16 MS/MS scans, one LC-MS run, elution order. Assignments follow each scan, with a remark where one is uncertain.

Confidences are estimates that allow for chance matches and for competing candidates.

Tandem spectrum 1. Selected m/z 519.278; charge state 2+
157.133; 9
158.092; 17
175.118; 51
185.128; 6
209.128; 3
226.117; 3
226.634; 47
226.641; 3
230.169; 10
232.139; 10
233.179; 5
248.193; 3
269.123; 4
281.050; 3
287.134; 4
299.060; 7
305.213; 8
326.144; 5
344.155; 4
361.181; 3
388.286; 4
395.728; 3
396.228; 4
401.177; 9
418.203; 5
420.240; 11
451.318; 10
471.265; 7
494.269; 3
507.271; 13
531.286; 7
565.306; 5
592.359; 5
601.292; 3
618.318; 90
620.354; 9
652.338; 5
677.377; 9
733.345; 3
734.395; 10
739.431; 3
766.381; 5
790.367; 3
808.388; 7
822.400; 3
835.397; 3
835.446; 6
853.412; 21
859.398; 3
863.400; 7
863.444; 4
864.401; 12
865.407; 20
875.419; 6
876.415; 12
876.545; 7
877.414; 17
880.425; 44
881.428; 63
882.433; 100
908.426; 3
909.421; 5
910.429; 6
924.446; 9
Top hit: (tmtpro)-DSLGGER, firm, 99%
Mods: a TMTpro tag on the N-terminus
Formula: C36[13C]7H73N11[15N]2O16
Explained intensity: 34%
Source protein: EH domain-binding protein 1-like protein 1 (Ehbp1l1, Q99MS7)
Protein positions: 369-375
Order not shown by the fragments: none
Fragment ions:
618.318 y6
175.118 y1
158.092 y1-NH3
507.271 b2
420.240 b1
734.395 b5
401.177 y4-NH3
677.377 b4
620.354 b3
305.213 intact tag
531.286 y5
835.446 a6
418.203 y4
592.359 a3
344.155 y3-NH3
863.444 b6
287.134 y2-NH3
601.292 y6-NH3
361.181 y3

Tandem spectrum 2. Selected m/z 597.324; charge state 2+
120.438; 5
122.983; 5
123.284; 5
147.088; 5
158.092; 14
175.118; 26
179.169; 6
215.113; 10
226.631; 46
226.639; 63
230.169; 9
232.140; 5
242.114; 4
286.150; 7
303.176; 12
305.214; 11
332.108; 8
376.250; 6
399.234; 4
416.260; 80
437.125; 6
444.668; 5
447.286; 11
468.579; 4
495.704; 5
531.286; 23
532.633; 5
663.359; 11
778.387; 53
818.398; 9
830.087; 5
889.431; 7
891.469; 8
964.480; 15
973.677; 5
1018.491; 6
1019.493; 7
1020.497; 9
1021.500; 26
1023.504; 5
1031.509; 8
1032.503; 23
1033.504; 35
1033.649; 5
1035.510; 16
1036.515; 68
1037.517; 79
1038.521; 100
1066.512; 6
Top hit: (tmtpro)-AASEDLAGR, firm, 99%
Mods: a TMTpro tag on the N-terminus
Formula: C43[13C]7H85N13[15N]2O18
Explained intensity: 33%
Source protein: tRNA (guanine(26)-N(2))-dimethyltransferase (Trmt1, Q3TX08)
Protein positions: 570-578
Order not shown by the fragments: S3-E4
Fragment ions:
416.260 y4
778.387 b5
175.118 y1
531.286 y5
158.092 y1-NH3
303.176 y3
447.286 b2
663.359 b4
305.214 intact tag
215.113 y2-NH3
818.398 y8
891.469 b6
332.108 int(SED)
286.150 y3-NH3
376.250 b1
232.140 y2
399.234 y4-NH3

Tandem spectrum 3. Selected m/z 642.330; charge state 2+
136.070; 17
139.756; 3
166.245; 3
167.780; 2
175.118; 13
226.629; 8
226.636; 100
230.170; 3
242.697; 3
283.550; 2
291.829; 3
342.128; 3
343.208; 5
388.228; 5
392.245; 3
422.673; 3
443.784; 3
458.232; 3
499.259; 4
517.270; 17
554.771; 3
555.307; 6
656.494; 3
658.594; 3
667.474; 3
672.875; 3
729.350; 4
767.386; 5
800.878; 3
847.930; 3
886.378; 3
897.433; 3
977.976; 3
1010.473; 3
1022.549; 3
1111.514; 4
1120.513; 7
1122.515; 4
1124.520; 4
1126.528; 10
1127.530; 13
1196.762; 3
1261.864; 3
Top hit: (tmtpro)-SYPDENVR, firm, 99%
Mods: a TMTpro tag on the N-terminus
Formula: C49[13C]7H87N13[15N]2O19
Explained intensity: 20%
Source protein: Expressed sequence AI182371 (AI182371, A2AS37)
Protein positions: 66-73
Order not shown by the fragments: P3-D4
Fragment ions:
517.270 y4
175.118 y1
555.307 b2
388.228 y3
767.386 b4
499.259 y4-H2O
729.350 y6
392.245 b1
1010.473 b6

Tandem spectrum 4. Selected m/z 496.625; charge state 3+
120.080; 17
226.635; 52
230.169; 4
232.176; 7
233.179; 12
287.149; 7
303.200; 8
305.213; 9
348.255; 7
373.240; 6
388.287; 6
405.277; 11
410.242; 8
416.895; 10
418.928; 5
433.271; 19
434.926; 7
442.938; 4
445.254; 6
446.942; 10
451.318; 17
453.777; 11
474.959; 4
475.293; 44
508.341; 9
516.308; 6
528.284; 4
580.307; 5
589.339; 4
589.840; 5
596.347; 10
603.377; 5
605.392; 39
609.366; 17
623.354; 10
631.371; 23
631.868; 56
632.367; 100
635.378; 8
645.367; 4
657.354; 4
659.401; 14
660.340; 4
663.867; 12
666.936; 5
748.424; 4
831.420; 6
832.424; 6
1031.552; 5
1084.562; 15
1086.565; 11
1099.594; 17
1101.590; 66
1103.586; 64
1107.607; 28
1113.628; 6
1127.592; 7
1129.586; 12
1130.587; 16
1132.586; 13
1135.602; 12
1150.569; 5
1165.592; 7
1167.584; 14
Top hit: (tmtpro)-QM(ox)FRPGK(tmtpro), good, 90%
Mods: a TMTpro tag on the N-terminus, oxidation on M2 and a TMTpro tag on K7
Formula: C54[13C]14H112N14[15N]4O16S
Explained intensity: 19%
Source protein: Synaptopodin 2-like protein (Synpo2l, Q8BWB1)
Protein positions: 632-638
Order not shown by the fragments: F3-R4
Fragment ions:
475.293 p-CH4SO^3
605.392 y3
433.271 b1
451.318 y1
120.080 immonium F
405.277 a1
305.213 intact tag
508.341 y2
303.200 y3^2
516.308 b2-CH4SO
580.307 b2

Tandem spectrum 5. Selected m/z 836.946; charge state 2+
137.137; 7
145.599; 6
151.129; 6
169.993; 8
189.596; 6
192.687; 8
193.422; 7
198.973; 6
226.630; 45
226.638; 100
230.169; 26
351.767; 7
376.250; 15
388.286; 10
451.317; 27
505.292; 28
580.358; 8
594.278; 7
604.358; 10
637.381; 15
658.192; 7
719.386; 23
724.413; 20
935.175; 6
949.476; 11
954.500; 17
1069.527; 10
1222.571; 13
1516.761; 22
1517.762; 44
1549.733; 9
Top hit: (tmtpro)-AEVDTESGEK(tmtpro), firm, 99%
Mods: a TMTpro tag on the N-terminus and a TMTpro tag on K10
Formula: C58[13C]14H119N13[15N]4O27
Explained intensity: 36%
Source protein: Isoform 2 of Sarcalumenin (Srl, Q7TQ48-1)
Protein positions: 298-307
Order not shown by the fragments: T5-E6
Fragment ions:
505.292 b2
451.317 y1
719.386 b4
724.413 y4
954.500 y6
376.250 b1
637.381 y3
1222.571 b9
949.476 b6
1069.527 y7
604.358 b3
580.358 y2

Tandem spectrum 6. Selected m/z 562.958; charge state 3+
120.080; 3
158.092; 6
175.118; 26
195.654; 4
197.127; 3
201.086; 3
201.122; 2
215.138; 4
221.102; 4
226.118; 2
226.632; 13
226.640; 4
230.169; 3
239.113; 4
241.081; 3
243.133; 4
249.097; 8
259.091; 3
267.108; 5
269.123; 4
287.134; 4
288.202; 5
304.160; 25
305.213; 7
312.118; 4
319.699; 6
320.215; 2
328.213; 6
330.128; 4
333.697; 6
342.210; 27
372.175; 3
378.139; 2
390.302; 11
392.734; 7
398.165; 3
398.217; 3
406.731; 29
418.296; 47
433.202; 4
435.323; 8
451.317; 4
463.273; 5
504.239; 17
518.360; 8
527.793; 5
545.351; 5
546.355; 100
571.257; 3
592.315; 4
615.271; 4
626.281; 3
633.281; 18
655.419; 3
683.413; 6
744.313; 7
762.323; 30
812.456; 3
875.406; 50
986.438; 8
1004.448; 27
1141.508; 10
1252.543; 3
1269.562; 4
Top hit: (tmtpro)-IQHELEEAEER, tentative, 50%; alternatively (tmtpro)-LQHELEEAEER, tentative, 50%
The sequence fits with Ile and with Leu.
Fragment ions, taking the likeliest candidate:
546.355 b2
875.406 y7
418.296 b1
762.323 y6
406.731 b4^2
342.210 b3^2
1004.448 y8
175.118 y1
304.160 y2
633.281 y5
504.239 y4
390.302 a1
1141.508 y9
249.097 int(HE-H2O)
986.438 y8-H2O
518.360 a2
744.313 y6-H2O
305.213 intact tag
683.413 b3
158.092 y1-NH3
333.697 b3-NH3^2
267.108 int(HE)
463.273 b5^2
527.793 b6^2
330.128 int(EEA)
592.315 b7^2
615.271 y5-H2O
215.138 int(EL-CO)
287.134 y2-NH3
243.133 int(EL)
1269.562 y10
312.118 int(EEA-H2O)
433.202 y3
239.113 int(HE-CO)
259.091 int(EE)
201.086 int(EA)
398.217 b4-NH3^2
655.419 a3
812.456 b4
372.175 int(ELE)
241.081 int(EE-H2O)
571.257 y9^2
1252.543 y10-NH3
626.281 y10-H2O^2

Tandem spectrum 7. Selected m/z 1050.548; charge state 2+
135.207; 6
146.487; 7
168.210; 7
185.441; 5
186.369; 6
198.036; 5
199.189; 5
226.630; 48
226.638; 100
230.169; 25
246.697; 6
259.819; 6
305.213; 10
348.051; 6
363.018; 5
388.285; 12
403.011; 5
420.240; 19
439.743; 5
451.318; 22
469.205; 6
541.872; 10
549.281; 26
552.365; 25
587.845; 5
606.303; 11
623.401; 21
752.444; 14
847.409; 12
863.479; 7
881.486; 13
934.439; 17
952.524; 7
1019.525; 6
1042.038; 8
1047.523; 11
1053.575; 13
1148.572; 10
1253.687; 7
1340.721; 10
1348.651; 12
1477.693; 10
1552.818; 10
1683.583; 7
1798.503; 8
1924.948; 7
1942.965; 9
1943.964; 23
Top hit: (tmtpro)-DEGPGSSITAEEATK(tmtpro), firm, 99%
Mods: a TMTpro tag on the N-terminus and a TMTpro tag on K15
Formula: C76[13C]14H148N18[15N]4O34
Explained intensity: 46%
Source protein: X-ray repair cross-complementing protein 5 (Xrcc5, P27641)
Protein positions: 690-704
Order not shown by the fragments: P4-G5
Fragment ions:
549.281 b2
552.365 y2
451.318 y1
623.401 y3
420.240 b1
934.439 b7
752.444 y4
881.486 y5
1053.575 y7
1348.651 b11
847.409 b6
606.303 b3
1047.523 b8
1340.721 y10
1477.693 b12
1148.572 b9
305.213 intact tag
1042.038 p-NH3^2
952.524 y6
1253.687 y9
863.479 y5-H2O
1019.525 a8

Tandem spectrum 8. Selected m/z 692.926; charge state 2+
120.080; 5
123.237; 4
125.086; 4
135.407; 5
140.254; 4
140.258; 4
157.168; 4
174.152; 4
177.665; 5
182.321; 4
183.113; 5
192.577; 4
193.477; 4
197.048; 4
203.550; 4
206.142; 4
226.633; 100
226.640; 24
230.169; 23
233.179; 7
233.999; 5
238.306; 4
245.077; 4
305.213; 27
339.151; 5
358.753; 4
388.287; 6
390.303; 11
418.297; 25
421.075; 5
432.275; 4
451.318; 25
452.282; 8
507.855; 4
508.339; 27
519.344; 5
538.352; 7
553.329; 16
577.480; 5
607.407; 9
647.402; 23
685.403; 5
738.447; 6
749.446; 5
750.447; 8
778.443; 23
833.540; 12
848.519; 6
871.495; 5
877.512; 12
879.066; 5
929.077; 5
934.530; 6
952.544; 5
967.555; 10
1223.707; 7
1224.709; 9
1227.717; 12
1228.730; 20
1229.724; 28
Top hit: (tmtpro)-LTQMVGK(tmtpro), firm, 99%
Mods: a TMTpro tag on the N-terminus and a TMTpro tag on K7
Formula: C49[13C]14H111N11[15N]4O16S
Explained intensity: 34%
Source protein: Negative elongation factor B (Nelfb, Q8C4Y3)
Protein positions: 204-210
Order not shown by the fragments: none
Fragment ions:
305.213 intact tag
508.339 y2
418.297 b1
451.318 y1
647.402 b3
778.443 b4
877.512 b5
390.303 a1
967.555 y6
607.407 y3
750.447 a4
934.530 b6
738.447 y4
519.344 b2

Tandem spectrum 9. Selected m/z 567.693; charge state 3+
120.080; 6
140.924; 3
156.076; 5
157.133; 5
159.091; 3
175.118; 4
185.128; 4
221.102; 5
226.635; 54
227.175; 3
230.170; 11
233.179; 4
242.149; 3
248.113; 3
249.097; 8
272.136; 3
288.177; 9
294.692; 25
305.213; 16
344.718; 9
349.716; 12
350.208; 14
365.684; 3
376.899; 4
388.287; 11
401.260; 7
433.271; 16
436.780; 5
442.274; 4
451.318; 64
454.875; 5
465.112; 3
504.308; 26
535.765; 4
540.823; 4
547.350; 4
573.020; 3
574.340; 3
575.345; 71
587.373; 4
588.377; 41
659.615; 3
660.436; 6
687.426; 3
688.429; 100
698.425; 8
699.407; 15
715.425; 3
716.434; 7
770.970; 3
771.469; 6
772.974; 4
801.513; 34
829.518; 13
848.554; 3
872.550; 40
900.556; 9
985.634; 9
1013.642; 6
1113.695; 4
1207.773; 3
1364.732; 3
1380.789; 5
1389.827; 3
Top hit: (tmtpro)-QAALLALQHK(tmtpro), firm, 99%
Mods: a TMTpro tag on the N-terminus and a TMTpro tag on K10
Formula: C65[13C]14H135N17[15N]4O19
Explained intensity: 70%
Source protein: Pericentriolar material 1 protein (Pcm1, Q9R0L6)
Protein positions: 300-309
Order not shown by the fragments: none
Fragment ions:
688.429 b4
575.345 b3
451.318 y1
588.377 y2
872.550 b6
801.513 b5
504.308 b2
294.692 y2^2
433.271 b1
305.213 intact tag
699.407 y3-NH3
350.208 y3-NH3^2
829.518 y4
985.634 b7
900.556 y5
698.425 y3-H2O
716.434 y3
1013.642 y6
660.436 a4
157.133 int(AL-CO)
185.128 int(AL)
547.350 a3
1113.695 b8
242.149 int(LQ)
227.175 int(LL)

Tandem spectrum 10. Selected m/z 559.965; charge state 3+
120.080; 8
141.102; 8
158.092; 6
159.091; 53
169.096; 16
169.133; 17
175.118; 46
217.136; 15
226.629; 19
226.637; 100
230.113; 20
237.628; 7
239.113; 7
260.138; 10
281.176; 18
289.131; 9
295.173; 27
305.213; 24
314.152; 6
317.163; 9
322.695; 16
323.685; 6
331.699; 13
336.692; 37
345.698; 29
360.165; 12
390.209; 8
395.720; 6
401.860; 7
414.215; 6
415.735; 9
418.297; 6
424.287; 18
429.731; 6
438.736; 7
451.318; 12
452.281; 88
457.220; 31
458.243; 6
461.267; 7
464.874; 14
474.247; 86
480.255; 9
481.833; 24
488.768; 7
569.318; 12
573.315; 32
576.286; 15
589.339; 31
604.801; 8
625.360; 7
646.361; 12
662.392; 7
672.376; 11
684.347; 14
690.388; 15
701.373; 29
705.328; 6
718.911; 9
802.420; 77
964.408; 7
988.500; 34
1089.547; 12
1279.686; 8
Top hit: (tmtpro)-FHTWTQVPAMR, firm, 99%
Mods: a TMTpro tag on the N-terminus
Formula: C71[13C]7H117N19[15N]2O18S
Explained intensity: 66%
Source protein: Kelch-like 34 (Klhl34, A2AI76)
Protein positions: 402-412
Order not shown by the fragments: P8-M10
Fragment ions:
452.281 b1
474.247 y4
802.420 y7
159.091 immonium W
175.118 y1
336.692 b3-H2O^2
988.500 y8
573.315 y5
457.220 y4-NH3
589.339 b2
701.373 y6
345.698 b3^2
295.173 b2^2
305.213 intact tag
230.113 int(TQ)
424.287 a1
169.096 int(PA)
690.388 b3
684.347 y6-NH3
1089.547 y9
360.165 y3-NH3
672.376 b3-H2O
289.131 y2-NH3
480.255 b5-H2O^2
604.801 y10-H2O^2
141.102 int(PA-CO)
120.080 immonium F
239.113 int(HT)
438.736 b4^2
237.628 y4^2
662.392 a3
158.092 y1-NH3
429.731 b4-H2O^2

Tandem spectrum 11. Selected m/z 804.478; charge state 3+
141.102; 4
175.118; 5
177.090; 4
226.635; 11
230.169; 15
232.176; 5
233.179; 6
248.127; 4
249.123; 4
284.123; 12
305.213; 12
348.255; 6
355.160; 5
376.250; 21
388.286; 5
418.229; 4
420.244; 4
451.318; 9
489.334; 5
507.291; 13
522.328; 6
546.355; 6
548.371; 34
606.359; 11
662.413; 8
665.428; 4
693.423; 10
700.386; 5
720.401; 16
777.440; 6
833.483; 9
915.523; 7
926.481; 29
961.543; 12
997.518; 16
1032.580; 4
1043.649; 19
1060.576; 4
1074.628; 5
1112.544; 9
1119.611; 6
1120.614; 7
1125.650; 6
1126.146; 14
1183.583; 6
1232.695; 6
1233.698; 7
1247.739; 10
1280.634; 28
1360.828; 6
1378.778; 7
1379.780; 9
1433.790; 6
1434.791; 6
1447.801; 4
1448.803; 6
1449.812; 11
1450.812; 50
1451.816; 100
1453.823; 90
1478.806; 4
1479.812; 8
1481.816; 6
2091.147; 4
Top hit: (tmtpro)-AMVNLQIQK(tmtpro)DNPK(tmtpro), firm, 99%
Mods: a TMTpro tag on the N-terminus, a TMTpro tag on K9 and a TMTpro tag on K13
Formula: C88[13C]21H186N22[15N]6O29S
Explained intensity: 21%
Source protein: CDGSH iron-sulfur domain-containing protein 1 (Cisd1, Q91WS0)
Protein positions: 43-55
Order not shown by the fragments: Q8-K9
Fragment ions:
548.371 y2
376.250 b1
720.401 b4
507.291 b2
961.543 b6
305.213 intact tag
606.359 b3
451.318 y1
833.483 b5
662.413 y3
348.255 a1
777.440 y4
1074.628 b7

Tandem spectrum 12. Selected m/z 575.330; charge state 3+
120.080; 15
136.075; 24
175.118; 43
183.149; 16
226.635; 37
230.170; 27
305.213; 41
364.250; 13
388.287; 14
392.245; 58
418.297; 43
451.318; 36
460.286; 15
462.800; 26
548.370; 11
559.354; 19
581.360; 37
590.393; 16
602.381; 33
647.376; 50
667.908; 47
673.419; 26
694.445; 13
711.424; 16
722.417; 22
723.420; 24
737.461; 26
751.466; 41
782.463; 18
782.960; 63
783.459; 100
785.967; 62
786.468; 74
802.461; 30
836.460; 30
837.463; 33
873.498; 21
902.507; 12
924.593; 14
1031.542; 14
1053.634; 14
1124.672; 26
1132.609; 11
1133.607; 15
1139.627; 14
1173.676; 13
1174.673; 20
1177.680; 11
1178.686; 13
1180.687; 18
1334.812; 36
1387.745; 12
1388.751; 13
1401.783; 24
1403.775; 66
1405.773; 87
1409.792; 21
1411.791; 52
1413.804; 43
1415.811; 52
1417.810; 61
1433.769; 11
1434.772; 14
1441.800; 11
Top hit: (tmtpro)-LYLGHNYVTAIR, good, 90%
Mods: a TMTpro tag on the N-terminus
Formula: C74[13C]7H127N19[15N]2O20
Explained intensity: 17%
Source protein: Serotransferrin (Tf, Q921I1)
Protein positions: 332-343
Order not shown by the fragments: T9-I11
Fragment ions:
418.297 b1
175.118 y1
305.213 intact tag
751.466 b4
581.360 b2
836.460 y7
136.075 immonium Y
722.417 y6
559.354 y5
460.286 y4
694.445 b3

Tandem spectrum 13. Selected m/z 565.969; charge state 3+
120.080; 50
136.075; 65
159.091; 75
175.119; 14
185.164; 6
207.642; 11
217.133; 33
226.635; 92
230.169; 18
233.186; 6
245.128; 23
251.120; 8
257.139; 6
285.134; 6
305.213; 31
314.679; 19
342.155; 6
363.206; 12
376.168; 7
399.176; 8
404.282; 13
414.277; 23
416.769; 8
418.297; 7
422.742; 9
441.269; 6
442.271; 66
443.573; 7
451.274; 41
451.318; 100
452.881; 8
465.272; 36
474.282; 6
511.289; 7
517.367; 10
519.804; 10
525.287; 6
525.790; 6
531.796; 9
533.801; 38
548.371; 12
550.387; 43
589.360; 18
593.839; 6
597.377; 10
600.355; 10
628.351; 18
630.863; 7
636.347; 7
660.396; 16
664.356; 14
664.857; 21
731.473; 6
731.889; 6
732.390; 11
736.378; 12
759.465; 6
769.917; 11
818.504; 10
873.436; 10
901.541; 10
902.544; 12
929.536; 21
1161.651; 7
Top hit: (tmtpro)-LGNAVHAMIM(ox)YR, tentative, 55%; alternatively (tmtpro)-LGNAVHAM(ox)IMYR, speculative, 35%
Localization is not certain.
Source protein: Carnitine O-palmitoyltransferase 1, muscle isoform (Cpt1b, Q924X2)
Protein positions: 274-285
Fragment ions, taking the likeliest candidate:
136.075 immonium Y
305.213 intact tag
589.360 b3
660.396 b4
175.119 y1
736.378 y6-CH4SO
873.436 y7-CH4SO
418.297 b1
731.473 a5
759.465 b5

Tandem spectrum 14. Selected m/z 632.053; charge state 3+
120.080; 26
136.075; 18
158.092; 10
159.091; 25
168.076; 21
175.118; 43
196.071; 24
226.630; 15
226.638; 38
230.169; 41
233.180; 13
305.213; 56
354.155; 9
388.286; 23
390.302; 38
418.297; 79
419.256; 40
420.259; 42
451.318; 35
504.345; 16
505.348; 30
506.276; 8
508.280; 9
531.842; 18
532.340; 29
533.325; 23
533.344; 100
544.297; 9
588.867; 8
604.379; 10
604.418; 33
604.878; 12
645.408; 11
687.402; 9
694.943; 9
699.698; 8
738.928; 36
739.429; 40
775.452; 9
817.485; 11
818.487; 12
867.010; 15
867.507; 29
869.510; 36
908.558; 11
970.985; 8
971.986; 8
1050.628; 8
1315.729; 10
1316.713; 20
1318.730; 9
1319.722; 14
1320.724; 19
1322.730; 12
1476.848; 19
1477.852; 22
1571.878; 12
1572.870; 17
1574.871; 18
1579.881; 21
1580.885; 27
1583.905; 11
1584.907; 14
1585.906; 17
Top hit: (tmtpro)-LPGDK(tmtpro)GLVLMSR, firm, 99%
Mods: a TMTpro tag on the N-terminus and a TMTpro tag on K5
Formula: C72[13C]14H150N18[15N]4O22S
Explained intensity: 29%
Source protein: Calnexin (Canx, P35564)
Protein positions: 115-126
Order not shown by the fragments: P2-D4, L9-S11
Fragment ions:
418.297 b1
305.213 intact tag
175.118 y1
739.429 y11^2 isotope
390.302 a1
738.928 y11^2
1477.852 y11 isotope
1476.848 y11
604.878 y8^2 isotope
645.408 b7^2
604.379 y8^2
158.092 y1-NH3
687.402 b4
775.452 y7
694.943 b8^2
588.867 b6^2
506.276 y4

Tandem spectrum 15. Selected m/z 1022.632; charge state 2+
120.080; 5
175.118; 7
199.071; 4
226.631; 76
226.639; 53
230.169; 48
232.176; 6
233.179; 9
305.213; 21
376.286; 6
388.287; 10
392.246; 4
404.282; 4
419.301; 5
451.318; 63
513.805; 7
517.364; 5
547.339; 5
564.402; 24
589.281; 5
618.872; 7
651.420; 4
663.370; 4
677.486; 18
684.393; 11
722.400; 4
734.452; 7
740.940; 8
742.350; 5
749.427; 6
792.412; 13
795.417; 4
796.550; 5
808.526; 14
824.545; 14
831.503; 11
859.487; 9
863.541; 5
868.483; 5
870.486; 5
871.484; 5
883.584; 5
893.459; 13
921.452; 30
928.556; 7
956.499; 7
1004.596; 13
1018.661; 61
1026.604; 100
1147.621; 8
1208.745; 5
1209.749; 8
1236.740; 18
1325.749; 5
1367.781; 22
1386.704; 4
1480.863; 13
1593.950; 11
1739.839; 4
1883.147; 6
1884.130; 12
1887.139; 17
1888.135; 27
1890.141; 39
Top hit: (tmtpro)-SK(tmtpro)SDPIMLLK(tmtpro), firm, 99%
Mods: a TMTpro tag on the N-terminus, a TMTpro tag on K2 and a TMTpro tag on K10
Formula: C74[13C]21H165N15[15N]6O24S
Explained intensity: 44%
Source protein: Pyruvate dehydrogenase E1 component subunit alpha, somatic form, mitochondrial (Pdha1, P35486)
Protein positions: 312-321
Order not shown by the fragments: S3-D4, P5-I6
Fragment ions:
1026.604 b4
451.318 y1
1018.661 y6
564.402 y2
1367.781 b7
305.213 intact tag
677.486 y3
1236.740 b6
808.526 y4
824.545 b2
1480.863 b8
684.393 b7^2
1593.950 b9
740.940 b8^2
618.872 b6^2
796.550 a2
1208.745 a6
883.584 a3
392.246 b1

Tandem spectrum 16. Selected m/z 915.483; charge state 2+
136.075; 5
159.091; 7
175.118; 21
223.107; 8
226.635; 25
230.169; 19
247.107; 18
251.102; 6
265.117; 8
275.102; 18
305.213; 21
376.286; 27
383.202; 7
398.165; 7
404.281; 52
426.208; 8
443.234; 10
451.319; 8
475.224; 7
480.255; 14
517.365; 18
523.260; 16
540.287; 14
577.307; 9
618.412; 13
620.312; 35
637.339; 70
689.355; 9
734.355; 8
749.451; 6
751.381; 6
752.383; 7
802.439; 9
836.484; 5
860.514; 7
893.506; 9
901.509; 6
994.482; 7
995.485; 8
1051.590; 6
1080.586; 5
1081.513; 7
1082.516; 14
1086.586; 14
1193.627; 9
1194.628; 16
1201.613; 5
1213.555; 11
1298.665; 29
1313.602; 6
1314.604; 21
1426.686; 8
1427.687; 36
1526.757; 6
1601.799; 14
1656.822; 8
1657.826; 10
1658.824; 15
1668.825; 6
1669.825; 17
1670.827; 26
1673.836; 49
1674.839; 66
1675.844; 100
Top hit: (tmtpro)-VLTMSGWNPPPGNR, firm, 99%
Mods: a TMTpro tag on the N-terminus
Formula: C75[13C]7H129N21[15N]2O22S
Explained intensity: 37%
Source protein: Clustered mitochondria protein homolog (Cluh, Q5SW19)
Protein positions: 217-230
Order not shown by the fragments: P11-N13
Fragment ions:
637.339 y6
404.281 b1
620.312 y6-NH3
376.286 a1
305.213 intact tag
175.118 y1
517.365 b2
523.260 y5-NH3
540.287 y5
618.412 b3
443.234 y4
1193.627 b8
893.506 b6
995.485 y9 isotope
734.355 y7-NH3
1426.686 y13
426.208 y4-NH3
994.482 y9
1081.513 y10
159.091 immonium W
1313.602 y12
749.451 b4
751.381 y7
836.484 b5

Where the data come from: The specimen is from Mus musculus. Experimental condition: run type: fraction series; material: soleus muscle; fraction: 30. The proteins had been digested by trypsin. MS2 spectra: HCD, acquired on Orbitrap Exploris 480.